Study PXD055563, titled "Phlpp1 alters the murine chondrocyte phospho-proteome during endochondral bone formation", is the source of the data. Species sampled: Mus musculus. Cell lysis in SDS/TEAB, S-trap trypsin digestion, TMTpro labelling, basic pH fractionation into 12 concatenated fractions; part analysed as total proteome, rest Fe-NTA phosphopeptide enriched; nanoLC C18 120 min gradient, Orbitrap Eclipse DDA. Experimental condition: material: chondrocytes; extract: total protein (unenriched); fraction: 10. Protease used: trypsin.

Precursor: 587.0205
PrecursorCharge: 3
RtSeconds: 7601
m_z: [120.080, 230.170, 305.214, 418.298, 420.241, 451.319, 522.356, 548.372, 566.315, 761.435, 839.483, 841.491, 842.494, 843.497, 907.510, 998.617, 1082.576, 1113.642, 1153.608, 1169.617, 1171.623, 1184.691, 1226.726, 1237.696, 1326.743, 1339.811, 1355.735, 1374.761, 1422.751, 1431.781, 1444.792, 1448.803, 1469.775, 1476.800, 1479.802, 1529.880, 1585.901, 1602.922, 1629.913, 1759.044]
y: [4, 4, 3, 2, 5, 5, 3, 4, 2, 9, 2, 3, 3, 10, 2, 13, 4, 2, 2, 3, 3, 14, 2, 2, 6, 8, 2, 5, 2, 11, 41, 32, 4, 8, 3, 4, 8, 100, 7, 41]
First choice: [TMTpro]-DLLDLLVEAK[TMTpro] and a sodium ion in place of a proton (+21.982 Da), position not fixed by the fragments, tentative, 40% or anything else, tentative, 60%
Neutral mass: 1758.040 Da
Fragment assignments: [(305.214, "intact tag"), (420.241, "b1"), (451.319, "y1"), (522.356, "y2"), (761.435, "b4"), (998.617, "y6"), (1113.642, "y7"), (1226.726, "y8"), (1237.696, "b8"), (1339.811, "y9"), (1759.044, "prec")]